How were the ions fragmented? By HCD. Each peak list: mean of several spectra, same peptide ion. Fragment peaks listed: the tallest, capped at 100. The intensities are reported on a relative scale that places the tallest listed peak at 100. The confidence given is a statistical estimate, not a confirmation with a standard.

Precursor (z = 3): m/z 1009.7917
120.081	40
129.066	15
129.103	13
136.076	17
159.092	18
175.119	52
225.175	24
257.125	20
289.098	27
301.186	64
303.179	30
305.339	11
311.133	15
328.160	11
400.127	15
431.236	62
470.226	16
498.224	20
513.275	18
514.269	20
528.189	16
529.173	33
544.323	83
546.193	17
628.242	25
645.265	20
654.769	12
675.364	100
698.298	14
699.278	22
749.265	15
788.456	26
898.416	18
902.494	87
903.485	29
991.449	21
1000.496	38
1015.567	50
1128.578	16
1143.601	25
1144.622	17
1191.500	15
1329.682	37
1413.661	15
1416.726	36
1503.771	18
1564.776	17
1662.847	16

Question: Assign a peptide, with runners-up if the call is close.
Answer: QC(cam)QEVASLC(cam)DGDTFSGEQLNLMLQQR [99%]

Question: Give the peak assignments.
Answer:
immonium F: 120.081
y1: 175.119
int. QQ: 257.125
b2: 289.098
y2: 303.179
b3-NH3: 400.127
y3: 431.236
b4-H2O: 528.189
b4-NH3: 529.173
y4: 544.323
b4: 546.193
b5-NH3: 628.242
b5: 645.265
y5: 675.364
b6-H2O: 698.298
b6-NH3: 699.278
y6: 788.456
b8-H2O: 898.416
y7: 902.494
y7+i: 903.485
y8: 1015.567
b10: 1191.500
y11: 1329.682
y12: 1416.726

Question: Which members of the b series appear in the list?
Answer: b2, b4, b5 and b10.

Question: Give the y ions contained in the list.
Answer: y1, y2, y3, y4, y5, y6, y7, y8, y11 and y12.

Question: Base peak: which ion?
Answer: The ion at m/z 675.364 is y5, corresponding to the last 5 residues (MLQQR), charge 1+.